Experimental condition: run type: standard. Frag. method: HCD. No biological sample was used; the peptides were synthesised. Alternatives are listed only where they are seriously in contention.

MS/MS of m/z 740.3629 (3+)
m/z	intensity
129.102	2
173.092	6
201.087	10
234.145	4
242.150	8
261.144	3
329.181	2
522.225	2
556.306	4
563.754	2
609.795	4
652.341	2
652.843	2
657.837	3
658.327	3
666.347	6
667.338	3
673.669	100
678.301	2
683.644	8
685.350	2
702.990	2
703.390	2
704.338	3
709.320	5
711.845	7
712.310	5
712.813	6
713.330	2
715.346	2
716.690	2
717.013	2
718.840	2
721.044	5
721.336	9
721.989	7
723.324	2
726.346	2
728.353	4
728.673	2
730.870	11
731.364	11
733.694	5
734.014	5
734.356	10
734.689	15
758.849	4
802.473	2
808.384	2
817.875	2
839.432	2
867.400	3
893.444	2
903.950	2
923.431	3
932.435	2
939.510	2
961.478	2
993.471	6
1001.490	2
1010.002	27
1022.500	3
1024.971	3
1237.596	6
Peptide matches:
* AEPDESNARYFHVVIAGESK [0.90]
Modified residues: none
Elemental formula: C97H147N27O33
Calculated monoisotopic mass: 2218.0655 Da
Precursor error: +0.6 ppm
Cleavages seen: 9 of 19
Neutral mass: 2218.067 Da
Residues whose order the peaks leave open: A1-E2, S6-F11, I15-E18, S19-K20
What each peak is: 673.669 y18+++, 1010.002 y18++, 734.689 parent-NH3+++, 201.087 b2, 734.356 parent-H2O+++, 242.150 int(IAG), 173.092 a2, 993.471 b18++, 709.320 b12++, 234.145 y2, 758.849 b13++, 703.390 y7, 839.432 y15++, 129.102 y1-H2O, 808.384 b14++, 961.478 y17++, 903.950 y16++, 802.473 y8, 1001.490 y18-NH3++, 939.510 y9